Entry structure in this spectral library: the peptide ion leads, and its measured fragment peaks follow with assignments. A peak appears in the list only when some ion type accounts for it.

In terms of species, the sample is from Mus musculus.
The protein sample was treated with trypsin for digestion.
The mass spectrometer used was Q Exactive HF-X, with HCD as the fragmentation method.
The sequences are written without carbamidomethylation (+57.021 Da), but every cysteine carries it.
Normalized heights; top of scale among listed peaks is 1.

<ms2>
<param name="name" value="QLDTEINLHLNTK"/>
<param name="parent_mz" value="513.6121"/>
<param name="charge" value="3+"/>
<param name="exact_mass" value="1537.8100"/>
<masses>101.07 102.06 110.07 129.10 130.09 147.11 214.16 225.12 248.16 362.21 476.78 507.61 532.30 532.80 612.35 649.34 683.32 687.86 839.48</masses>
<heights>0.12 0.12 0.50 1.00 0.24 0.29 0.15 0.15 0.10 0.11 0.16 0.32 0.10 0.10 0.21 0.17 0.10 0.19 0.21</heights>
<annotation>"a1" "immonium E" "immonium H" "y1-H2O" "y1-NH3" "y1" "a2" "b2-NH3" "y2" "y3" "y8²⁺" "p-H2O³⁺" "y9-H2O²⁺" "y9-NH3²⁺" "y5" "y11²⁺" "b6-NH3" "b12-H2O²⁺" "y7"</annotation>
</ms2>
Assignment confidence: 0.99

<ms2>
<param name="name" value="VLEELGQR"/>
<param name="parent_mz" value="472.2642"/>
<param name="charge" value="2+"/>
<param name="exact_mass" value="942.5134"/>
<masses>101.07 102.06 175.12 185.17 213.16 360.20 602.33</masses>
<heights>0.06 0.04 0.08 1.00 0.27 0.11 0.18</heights>
<annotation>"immonium Q" "immonium E" "y1" "a2" "b2" "y3" "y5"</annotation>
</ms2>
Assignment confidence: 0.98